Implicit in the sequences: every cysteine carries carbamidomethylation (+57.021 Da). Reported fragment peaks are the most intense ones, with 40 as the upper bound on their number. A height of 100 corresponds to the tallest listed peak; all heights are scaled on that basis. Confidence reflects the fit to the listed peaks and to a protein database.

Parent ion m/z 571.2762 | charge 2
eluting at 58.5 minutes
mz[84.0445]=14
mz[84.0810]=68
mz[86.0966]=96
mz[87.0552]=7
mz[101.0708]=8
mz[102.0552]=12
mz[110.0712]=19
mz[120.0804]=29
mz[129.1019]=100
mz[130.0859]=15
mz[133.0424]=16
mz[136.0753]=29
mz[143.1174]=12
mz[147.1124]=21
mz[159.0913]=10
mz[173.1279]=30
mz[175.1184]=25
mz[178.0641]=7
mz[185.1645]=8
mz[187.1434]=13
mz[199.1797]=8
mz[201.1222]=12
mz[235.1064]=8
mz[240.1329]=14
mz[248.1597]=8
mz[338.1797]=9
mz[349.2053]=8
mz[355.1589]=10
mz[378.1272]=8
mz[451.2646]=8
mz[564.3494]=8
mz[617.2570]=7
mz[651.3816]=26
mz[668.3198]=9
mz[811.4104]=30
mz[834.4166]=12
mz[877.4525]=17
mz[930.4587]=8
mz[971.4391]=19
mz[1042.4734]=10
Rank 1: VACCSLLYR (confident, 99%)
Modifications: only the fixed ones | Mass error: -3.6 ppm | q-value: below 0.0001 | Measured neutral mass: 1140.538 Da | Residues the ladder does not order: none
Annotation:
mz[84.0445]=14 = ?
mz[84.0810]=68 = ?
mz[86.0966]=96 = L/I immonium
mz[87.0552]=7 = ?
mz[101.0708]=8 = ?
mz[102.0552]=12 = ?
mz[110.0712]=19 = ?
mz[120.0804]=29 = ?
mz[129.1019]=100 = ?
mz[130.0859]=15 = ?
mz[133.0424]=16 = C(cam) immonium
mz[136.0753]=29 = Y immonium
mz[143.1174]=12 = a2
mz[147.1124]=21 = ?
mz[159.0913]=10 = ?
mz[173.1279]=30 = ?
mz[175.1184]=25 = y1
mz[178.0641]=7 = ?
mz[185.1645]=8 = ?
mz[187.1434]=13 = ?
mz[199.1797]=8 = ?
mz[201.1222]=12 = ?
mz[235.1064]=8 = ?
mz[240.1329]=14 = ?
mz[248.1597]=8 = ?
mz[338.1797]=9 = y2
mz[349.2053]=8 = ?
mz[355.1589]=10 = ?
mz[378.1272]=8 = ?
mz[451.2646]=8 = y3
mz[564.3494]=8 = y4
mz[617.2570]=7 = ?
mz[651.3816]=26 = y5
mz[668.3198]=9 = ?
mz[811.4104]=30 = y6
mz[834.4166]=12 = ?
mz[877.4525]=17 = ?
mz[930.4587]=8 = ?
mz[971.4391]=19 = y7
mz[1042.4734]=10 = y8

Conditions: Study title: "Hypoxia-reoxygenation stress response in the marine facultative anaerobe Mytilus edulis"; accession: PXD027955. Source organism: Mytilus edulis. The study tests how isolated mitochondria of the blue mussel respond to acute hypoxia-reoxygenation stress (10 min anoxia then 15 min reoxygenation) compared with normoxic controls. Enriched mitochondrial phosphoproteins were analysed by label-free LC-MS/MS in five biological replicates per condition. Protease for the digest: trypsin. Instrument for these spectra: Q Exactive.